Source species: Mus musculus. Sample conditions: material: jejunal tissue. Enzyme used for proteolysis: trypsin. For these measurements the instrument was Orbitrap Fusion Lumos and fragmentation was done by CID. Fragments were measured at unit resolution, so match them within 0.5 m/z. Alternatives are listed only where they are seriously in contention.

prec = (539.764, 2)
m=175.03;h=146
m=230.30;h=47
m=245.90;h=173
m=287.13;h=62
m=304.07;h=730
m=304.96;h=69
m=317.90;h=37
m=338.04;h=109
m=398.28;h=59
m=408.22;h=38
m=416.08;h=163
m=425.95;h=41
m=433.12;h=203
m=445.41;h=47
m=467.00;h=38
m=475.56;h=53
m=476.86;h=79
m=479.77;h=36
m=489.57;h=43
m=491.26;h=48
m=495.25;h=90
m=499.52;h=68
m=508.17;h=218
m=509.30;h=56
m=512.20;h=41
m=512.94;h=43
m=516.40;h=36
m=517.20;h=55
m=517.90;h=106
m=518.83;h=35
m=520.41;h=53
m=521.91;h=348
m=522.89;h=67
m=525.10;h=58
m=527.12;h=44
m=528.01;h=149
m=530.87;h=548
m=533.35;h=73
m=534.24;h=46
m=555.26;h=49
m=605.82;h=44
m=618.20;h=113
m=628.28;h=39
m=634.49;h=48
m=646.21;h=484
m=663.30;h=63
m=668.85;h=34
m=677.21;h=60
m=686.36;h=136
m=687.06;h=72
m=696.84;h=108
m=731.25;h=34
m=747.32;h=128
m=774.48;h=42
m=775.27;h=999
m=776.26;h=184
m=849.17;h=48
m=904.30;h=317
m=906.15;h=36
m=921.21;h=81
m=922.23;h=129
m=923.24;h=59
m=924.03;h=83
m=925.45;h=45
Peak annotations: y1 (175.03) | y2 (304.07) | y3 (433.12) | y5 (663.30) | b1 (287.13) | b3 (517.20) | b4 (646.21) | b5 (775.27) | b6 (904.30) | b2-H2O (398.28) | b4-H2O (628.28) | a4 (618.20) | a5 (747.32) | b2 or y3-NH3 (416.08) | precursor-H2O 2+ (530.87) | b5 iso1 (776.26)
Rank 1: (tmt)-GETEEER (almost certain)
Modified residues: a TMT 6/10/11-plex tag on the N-terminus
Theoretical neutral mass: 1077.5141 Da
Matched intensity: 55%
Observed mass: 1077.513 Da